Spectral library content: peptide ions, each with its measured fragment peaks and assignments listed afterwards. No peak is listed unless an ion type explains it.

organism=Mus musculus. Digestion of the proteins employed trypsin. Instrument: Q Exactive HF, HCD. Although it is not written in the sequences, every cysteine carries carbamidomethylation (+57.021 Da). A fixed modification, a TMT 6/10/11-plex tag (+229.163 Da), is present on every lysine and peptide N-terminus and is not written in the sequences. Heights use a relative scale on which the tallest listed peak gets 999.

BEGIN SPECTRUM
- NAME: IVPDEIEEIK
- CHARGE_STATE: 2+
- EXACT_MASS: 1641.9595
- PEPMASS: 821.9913
185.09 | 11 <internal PD-CO>
197.13 | 18 <internal VP>
213.09 | 73 <internal PD>
230.17 | 999 <whole tag>
243.13 | 19 <internal EI>
245.08 | 22 <internal DE>
259.09 | 24 <internal EE>
315.26 | 409 <a1+>
342.13 | 164 <internal PDE>
343.25 | 799 <b1+>
372.18 | 25 <internal EIE>
376.28 | 288 <y1+>
414.33 | 112 <a2+>
441.20 | 24 <internal VPDE>
442.32 | 346 <b2+>
455.21 | 72 <internal PDEI>
489.36 | 155 <y2+>
584.26 | 45 <internal PDEIE>
600.39 | 27 <y3-H2O+>
618.40 | 106 <y3+>
654.40 | 93 <b4+>
713.30 | 57 <internal PDEIEE>
729.43 | 17 <y4-H2O+>
747.45 | 95 <y4+>
755.45 | 27 <a5+>
783.44 | 83 <b5+>
860.53 | 54 <y5+>
896.53 | 30 <b6+>
971.56 | 17 <y6-H2O+>
989.57 | 50 <y6+>
1025.57 | 32 <b7+>
1104.60 | 26 <y7+>
1126.62 | 17 <a8+>
1154.62 | 33 <b8+>
1201.65 | 133 <y8+>
1300.72 | 39 <y9+>
END SPECTRUM
Assignment confidence: firm, 99%

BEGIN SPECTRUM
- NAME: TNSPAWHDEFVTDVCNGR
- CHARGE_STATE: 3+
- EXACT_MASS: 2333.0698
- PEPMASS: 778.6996
120.08 | 87 <imm(F)>
133.04 | 47 <imm(C(cam))>
158.09 | 110 <y1-NH3+>
159.09 | 999 <imm(W)>
169.10 | 42 <internal PA>
175.12 | 153 <y1+>
217.08 | 48 <internal TD>
230.17 | 226 <whole tag>
232.14 | 61 <y2+>
245.08 | 96 <internal DE>
253.09 | 469 <internal HD>
260.11 | 42 <internal VC>
275.08 | 60 <internal CN>
277.12 | 37 <internal EF>
303.22 | 35 <a1+>
316.15 | 50 <internal VTD>
324.15 | 95 <internal WH>
329.16 | 89 <y3-NH3+>
331.22 | 116 <b1+>
346.18 | 75 <y3+>
364.12 | 141 <internal HDE-H2O>
382.14 | 109 <internal HDE>
392.15 | 68 <internal DEF>
439.17 | 66 <internal WHD>
445.26 | 188 <b2+>
489.19 | 72 <y4-NH3+>
504.30 | 181 <a3+>
506.21 | 76 <y4+>
514.28 | 126 <b3-H2O+>
532.29 | 483 <b3+>
569.78 | 111 <b8++>
570.28 | 112 <b8++ iso1>
588.26 | 40 <y5-NH3+>
605.28 | 551 <y5+>
611.33 | 47 <b4-H2O+>
629.35 | 48 <b4+>
634.30 | 56 <b9++>
672.39 | 383 <a5+>
700.38 | 797 <b5+>
720.31 | 80 <y6+>
821.36 | 184 <y7+>
858.47 | 296 <a6+>
886.46 | 260 <b6+>
920.43 | 120 <y8+>
1067.49 | 108 <y9+>
1196.53 | 61 <y10+>
1197.54 | 85 <y10+ iso1>
1311.56 | 101 <y11+>
1312.56 | 110 <y11+ iso1>
END SPECTRUM
Assignment confidence: firm, 99%

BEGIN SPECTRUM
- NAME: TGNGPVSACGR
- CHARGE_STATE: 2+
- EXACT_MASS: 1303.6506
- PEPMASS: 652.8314
133.04 | 285 <imm(C(cam))>
155.08 | 71 <internal GP>
158.09 | 397 <y1-NH3+>
159.08 | 64 <internal SA>
175.12 | 465 <y1+>
215.11 | 126 <y2-NH3+>
218.06 | 119 <internal CG>
230.17 | 999 <whole tag>
232.14 | 190 <y2+>
284.16 | 72 <internal PVS>
303.22 | 254 <a1+>
319.11 | 64 <internal SAC>
331.22 | 222 <b1+>
375.14 | 344 <y3-NH3+>
388.24 | 161 <b2+>
392.17 | 108 <y3+>
446.18 | 82 <y4-NH3+>
463.21 | 140 <y4+>
474.29 | 122 <a3+>
502.28 | 274 <b3+>
531.31 | 94 <a4+>
533.21 | 70 <y5-NH3+>
550.24 | 218 <y5+>
559.30 | 744 <b4+>
644.32 | 64 <prec-NH3++>
656.36 | 82 <b5+>
727.43 | 335 <a6+>
729.33 | 66 <y7-NH3+>
746.36 | 157 <y7+>
755.43 | 257 <b6+>
786.36 | 78 <y8-NH3+>
803.38 | 231 <y8+>
814.46 | 70 <a7+>
824.45 | 87 <b7-H2O+>
842.46 | 258 <b7+>
900.40 | 70 <y9-NH3+>
913.49 | 89 <b8+>
917.43 | 79 <y9+>
974.45 | 249 <y10+>
END SPECTRUM
Assignment confidence: firm, 99%